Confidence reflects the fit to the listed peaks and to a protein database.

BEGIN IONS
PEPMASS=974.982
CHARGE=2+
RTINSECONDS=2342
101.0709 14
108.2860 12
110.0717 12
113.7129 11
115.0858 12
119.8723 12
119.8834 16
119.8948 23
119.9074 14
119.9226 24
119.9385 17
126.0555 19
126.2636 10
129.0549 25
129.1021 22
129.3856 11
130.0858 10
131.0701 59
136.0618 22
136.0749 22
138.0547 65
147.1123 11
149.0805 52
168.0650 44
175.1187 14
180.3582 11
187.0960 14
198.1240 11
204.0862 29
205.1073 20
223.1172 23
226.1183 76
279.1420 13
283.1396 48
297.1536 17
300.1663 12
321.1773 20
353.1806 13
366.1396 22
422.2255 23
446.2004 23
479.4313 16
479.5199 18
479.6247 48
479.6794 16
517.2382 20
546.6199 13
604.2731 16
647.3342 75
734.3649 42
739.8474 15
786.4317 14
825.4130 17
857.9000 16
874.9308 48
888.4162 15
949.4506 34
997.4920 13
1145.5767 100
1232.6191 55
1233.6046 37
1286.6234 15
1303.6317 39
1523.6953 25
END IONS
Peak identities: 1145.5767 = y_11 | 647.3342 = y_6 | 1232.6191 = y_12 | 283.1396 = int(PQG) | 874.9308 = y_17++ | 734.3649 = y_7 | 1303.6317 = y_13 | 949.4506 = y_9 | 446.2004 = int(PQGY) | 422.2255 = y_4 | 129.1021 = y_1-H2O | 136.0749 = imm. Y | 321.1773 = y_3 | 517.2382 = int(PQGYA) | 604.2731 = int(PQGYAS) | 1286.6234 = y_13-NH3 | 101.0709 = imm. Q | 147.1123 = y_1 | 130.0858 = y_1-NH3
Shortlist:
- LSPQGYASPVSQSPQTSSK [0.99]
Modified residues: none | Intensity explained: 39% | Source protein: Transcription factor GATA-4 (GATA4, P43694) | Location: 405-423 | Species: Homo sapiens | Measured neutral mass: 1947.949 Da

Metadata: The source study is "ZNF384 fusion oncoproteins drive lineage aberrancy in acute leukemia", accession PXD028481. The biological material was derived from Homo sapiens. Digestion of the proteins employed trypsin. Instrument: Q Exactive; fragmentation: HCD.